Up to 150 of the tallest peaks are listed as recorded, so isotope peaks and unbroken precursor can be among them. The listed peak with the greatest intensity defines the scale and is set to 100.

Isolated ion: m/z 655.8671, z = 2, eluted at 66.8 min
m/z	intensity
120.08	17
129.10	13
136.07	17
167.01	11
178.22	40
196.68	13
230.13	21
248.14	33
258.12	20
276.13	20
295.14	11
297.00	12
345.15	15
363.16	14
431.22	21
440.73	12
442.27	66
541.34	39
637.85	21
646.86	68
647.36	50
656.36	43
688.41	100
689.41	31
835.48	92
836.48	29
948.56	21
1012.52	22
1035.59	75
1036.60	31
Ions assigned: 442.27 is y4; 541.34 is y5 +V; 688.41 is y6 +F; 835.48 is y7 +F; 948.56 is y8 +L; 1035.59 is y9 +S; 276.13 is b2 +QF; 363.16 is b3 +S; 258.12 is b2-18; 345.15 is b3-18; 248.14 is a2; 646.86 is precursor-18^2; 295.14 is internal FF; 120.08 is imm(F); 647.36 is precursor-18^2 isotope; 689.41 is y6 isotope; 836.48 is y7 isotope; 1036.60 is y9 isotope
Best candidate: QFSLFFVPVAR
Chance of being right: 99%
Also possible: none
Formula: C65H95N15O14; Precursor error: +1.0 ppm; Intensity explained: 75%; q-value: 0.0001; Precursor neutral mass: 1309.720 Da; Order not shown by the fragments: Q1-F2, P8-R11

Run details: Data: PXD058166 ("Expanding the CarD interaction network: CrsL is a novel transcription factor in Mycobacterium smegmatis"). Species of origin: Mycolicibacterium smegmatis. Conditions of this sample: material: cells; genotype: ApeB-FLAG; treatment: anhydrotetracycline induction; dose: 10 ng/mL anhydrotetracycline; time: stationary phase (24 h); medium: Middlebrook 7H9 with 0.2% glycerol and 0.05% Tween 80; extract: anti-FLAG immunoprecipitation eluate. Proteolysis: trypsin. Measured on Orbitrap Fusion Lumos (HCD).